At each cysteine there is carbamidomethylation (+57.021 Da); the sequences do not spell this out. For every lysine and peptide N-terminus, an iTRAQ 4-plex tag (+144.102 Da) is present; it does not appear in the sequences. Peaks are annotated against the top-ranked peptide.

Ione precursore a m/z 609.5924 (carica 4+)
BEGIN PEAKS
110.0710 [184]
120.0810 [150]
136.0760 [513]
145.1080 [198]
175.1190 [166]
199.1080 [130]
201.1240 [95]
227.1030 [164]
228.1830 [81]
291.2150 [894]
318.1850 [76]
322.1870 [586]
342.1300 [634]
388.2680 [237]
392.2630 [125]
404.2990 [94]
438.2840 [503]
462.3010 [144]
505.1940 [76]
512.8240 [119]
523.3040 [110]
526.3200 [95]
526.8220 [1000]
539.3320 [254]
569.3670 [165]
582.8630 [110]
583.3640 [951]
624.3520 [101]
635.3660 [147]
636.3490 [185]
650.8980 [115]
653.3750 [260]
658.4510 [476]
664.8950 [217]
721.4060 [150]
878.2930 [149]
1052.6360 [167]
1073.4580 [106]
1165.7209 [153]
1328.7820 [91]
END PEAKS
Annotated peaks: {"526.8220": "b7++", "583.3640": "b8++", "291.2150": "y1", "342.1300": "PED internal", "136.0760": "immonium Y", "438.2840": "y2", "658.4510": "b3", "653.3750": "y4", "539.3320": "y3", "664.8950": "b9++", "145.1080": "cleaved tag", "636.3490": "y4-NH3", "1052.6360": "b7", "227.1030": "PE internal", "1165.7209": "b8", "120.0810": "immonium F", "635.3660": "y4-H2O", "462.3010": "b6++", "199.1080": "PE-CO internal", "1328.7820": "b9", "318.1850": "y4-H2O++", "505.1940": "YPED internal"}
Likeliest peptide: QLKPPAELYPEDINTFK
Confidence: 0.99
Other candidates: none
Mods: only the fixed ones
Molecular formula: C105[13C]9H179N24[15N]3O31
Monoisotopic mass: 2434.3473 Da
Mass error: -2.8 ppm
Intensity explained: 73%
Backbone bonds with an ion: 9 of 16
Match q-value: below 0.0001
Protein: MICOS complex subunit Mic60 (Immt, Q8CAQ8)
Residues: 672-688
Species: Mus musculus
Measured neutral mass: 2434.340 Da
Order not shown by the fragments: Q1-K3, P4-A6, P10-I13

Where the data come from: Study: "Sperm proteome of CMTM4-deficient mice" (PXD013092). The origin of the sample is Mus musculus. Sample conditions: material: sperm; itraq mix: Cmtm4 knockout and wild type. Proteolysis: trypsin. The mass spectrometer used for acquisition was Q Exactive.